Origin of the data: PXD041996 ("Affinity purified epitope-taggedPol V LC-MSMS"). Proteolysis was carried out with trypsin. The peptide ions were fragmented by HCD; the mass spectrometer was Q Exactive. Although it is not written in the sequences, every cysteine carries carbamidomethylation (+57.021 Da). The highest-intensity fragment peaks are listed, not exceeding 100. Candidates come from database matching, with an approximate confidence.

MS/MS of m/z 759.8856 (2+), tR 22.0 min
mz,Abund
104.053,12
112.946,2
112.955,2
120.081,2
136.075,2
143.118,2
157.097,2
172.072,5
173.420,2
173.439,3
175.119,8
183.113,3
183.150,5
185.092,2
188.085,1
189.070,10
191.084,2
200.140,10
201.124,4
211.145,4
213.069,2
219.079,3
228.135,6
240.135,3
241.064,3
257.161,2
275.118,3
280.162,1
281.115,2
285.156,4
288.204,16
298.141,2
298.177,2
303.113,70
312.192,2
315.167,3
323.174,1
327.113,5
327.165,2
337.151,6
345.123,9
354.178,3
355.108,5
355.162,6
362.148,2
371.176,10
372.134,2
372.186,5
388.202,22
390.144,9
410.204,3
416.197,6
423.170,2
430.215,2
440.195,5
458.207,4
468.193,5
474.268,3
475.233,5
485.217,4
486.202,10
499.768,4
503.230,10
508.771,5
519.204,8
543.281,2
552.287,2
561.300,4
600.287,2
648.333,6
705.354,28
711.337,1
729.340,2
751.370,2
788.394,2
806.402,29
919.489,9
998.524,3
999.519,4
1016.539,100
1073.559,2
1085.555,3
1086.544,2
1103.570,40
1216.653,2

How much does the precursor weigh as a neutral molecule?
Using (m/z − 1.00728) × 2, the mass is 1517.757 Da.

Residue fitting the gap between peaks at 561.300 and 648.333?
Measured gap 87.033 versus residue mass 87.032: a match to serine (S).

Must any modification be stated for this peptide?
No, nothing to report.

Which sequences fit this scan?
- MGNISPLTGSSGEIR (confidence 99%)

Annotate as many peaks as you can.
| m/z | ion |
|---|---|
| 104.053 | imm(M) |
| 157.097 | int. SP-CO |
| 172.072 | int. GN |
| 175.119 | y1 |
| 183.113 | int. IS-H2O |
| 183.150 | int. PL-CO |
| 185.092 | int. SP |
| 189.070 | b2 |
| 200.140 | int. NI-CO |
| 201.124 | int. IS |
| 211.145 | int. PL |
| 228.135 | int. NI |
| 275.118 | a3 |
| 285.156 | int. GNI |
| 288.204 | y2 |
| 298.177 | int. ISP |
| 303.113 | b3 |
| 312.192 | int. PLT |
| 315.167 | int. NIS |
| 372.186 | int. GNIS |
| 388.202 | a4 |
| 416.197 | b4 |
| 474.268 | y4 |
| 475.233 | a5 |
| 485.217 | b5-H2O |
| 486.202 | b5-NH3 |
| 499.768 | y10-H2O++ |
| 503.230 | b5 |
| 508.771 | y10++ |
| 543.281 | int. PLTGSS |
| 552.287 | y11++ |
| 561.300 | y5 |
| 600.287 | b6 |
| 648.333 | y6 |
| 705.354 | y7 |
| 751.370 | parent-NH3++ |
| 788.394 | y8-H2O |
| 806.402 | y8 |
| 919.489 | y9 |
| 998.524 | y10-H2O |
| 999.519 | y10-NH3 |
| 1016.539 | y10 |
| 1085.555 | y11-H2O |
| 1086.544 | y11-NH3 |
| 1103.570 | y11 |
| 1216.653 | y12 |